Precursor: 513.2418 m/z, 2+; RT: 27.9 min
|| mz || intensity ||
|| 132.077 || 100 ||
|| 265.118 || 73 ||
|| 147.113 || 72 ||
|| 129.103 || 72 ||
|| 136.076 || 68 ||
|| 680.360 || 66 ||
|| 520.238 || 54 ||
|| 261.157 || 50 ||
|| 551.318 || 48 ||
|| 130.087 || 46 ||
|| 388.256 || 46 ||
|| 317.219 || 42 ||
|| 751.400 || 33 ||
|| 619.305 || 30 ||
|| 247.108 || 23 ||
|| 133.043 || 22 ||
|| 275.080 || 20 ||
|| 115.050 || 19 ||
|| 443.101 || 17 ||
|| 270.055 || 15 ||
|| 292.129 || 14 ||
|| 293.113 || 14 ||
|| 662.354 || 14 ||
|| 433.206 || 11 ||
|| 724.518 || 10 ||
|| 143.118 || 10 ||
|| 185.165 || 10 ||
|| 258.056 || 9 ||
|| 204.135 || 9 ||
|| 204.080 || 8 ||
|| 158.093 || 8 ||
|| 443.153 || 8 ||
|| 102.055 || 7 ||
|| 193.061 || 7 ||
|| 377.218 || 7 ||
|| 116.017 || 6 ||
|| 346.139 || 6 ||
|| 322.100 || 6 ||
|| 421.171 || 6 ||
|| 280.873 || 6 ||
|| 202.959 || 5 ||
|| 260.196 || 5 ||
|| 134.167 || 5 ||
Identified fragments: 147.113 -> y1; 260.196 -> y2; 317.219 -> y3; 388.256 -> y4; 551.318 -> y5; 680.360 -> y6; 751.400 -> y7; 275.080 -> b2; 129.103 -> y1-H2O; 130.087 -> y1-NH3; 662.354 -> y6-H2O; 258.056 -> b2-NH3; 265.118 -> internal EY-CO; 292.129 -> internal YAG; 293.113 -> internal EY; 421.171 -> internal EYAG; 102.055 -> imm. E; 133.043 -> imm. C(cam); 136.076 -> imm. Y
Proposed peptide: NC(cam)AEYAGIK
ID confidence: 0.99
Alternatives: none in contention
Mods: carbamidomethylation on C2
Elemental formula: C43H68N12O15S
Calculated mass: 1024.4648 Da
Intensity explained: 61%
Backbone bonds with an ion: 7 of 8
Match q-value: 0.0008
Neutral mass: 1024.469 Da

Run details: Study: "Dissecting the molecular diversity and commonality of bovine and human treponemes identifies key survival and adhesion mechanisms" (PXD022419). Digestion: trypsin. Instrument for these spectra: Q Exactive.